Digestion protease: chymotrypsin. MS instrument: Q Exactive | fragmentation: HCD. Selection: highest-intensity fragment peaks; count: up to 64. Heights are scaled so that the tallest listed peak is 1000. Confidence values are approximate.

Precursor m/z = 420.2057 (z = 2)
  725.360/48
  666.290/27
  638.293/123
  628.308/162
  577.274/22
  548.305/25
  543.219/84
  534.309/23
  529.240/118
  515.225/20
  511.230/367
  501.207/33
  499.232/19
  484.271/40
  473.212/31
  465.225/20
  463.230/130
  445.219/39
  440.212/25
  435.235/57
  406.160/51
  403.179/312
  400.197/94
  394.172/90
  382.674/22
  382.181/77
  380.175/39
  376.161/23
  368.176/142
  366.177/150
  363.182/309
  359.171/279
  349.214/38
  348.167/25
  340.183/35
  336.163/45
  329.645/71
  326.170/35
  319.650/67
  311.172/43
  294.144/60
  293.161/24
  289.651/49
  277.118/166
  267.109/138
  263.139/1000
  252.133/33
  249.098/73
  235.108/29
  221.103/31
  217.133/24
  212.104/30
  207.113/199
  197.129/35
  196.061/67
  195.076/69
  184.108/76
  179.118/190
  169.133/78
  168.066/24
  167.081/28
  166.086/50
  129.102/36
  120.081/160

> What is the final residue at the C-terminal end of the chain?
F = phenylalanine.

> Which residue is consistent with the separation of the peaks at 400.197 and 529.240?
The interval measures 129.043 and matches glutamate (E), residue mass 129.043.

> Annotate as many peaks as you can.
263.139 [y(2)] | 511.230 [y(4)-H2O] | 363.182 [y(6) 2+] | 628.308 [y(5)] | 120.081 [imm F] | 366.177 [internal VEH] | 267.109 [internal EH] | 463.230 [internal PVEH] | 529.240 [y(4)] | 400.197 [y(3)] | 169.133 [internal PV-CO] | 184.108 [a(2)] | 249.098 [internal EH-H2O] | 195.076 [b(2)-NH3] | 294.144 [b(3)-NH3] | 166.086 [y(1)] | 725.360 [y(6)] | 311.172 [b(3)] | 326.170 [internal PVE] | 197.129 [internal PV] | 212.104 [b(2)] | 440.212 [b(4)] | 348.167 [internal VEH-H2O] | 293.161 [b(3)-H2O] | 577.274 [b(5)]

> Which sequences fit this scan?
NPVEHPF
Estimated confidence: secure

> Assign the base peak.
The peak at m/z 263.139 is y(2): the last 2 residues (PF), charge 1+.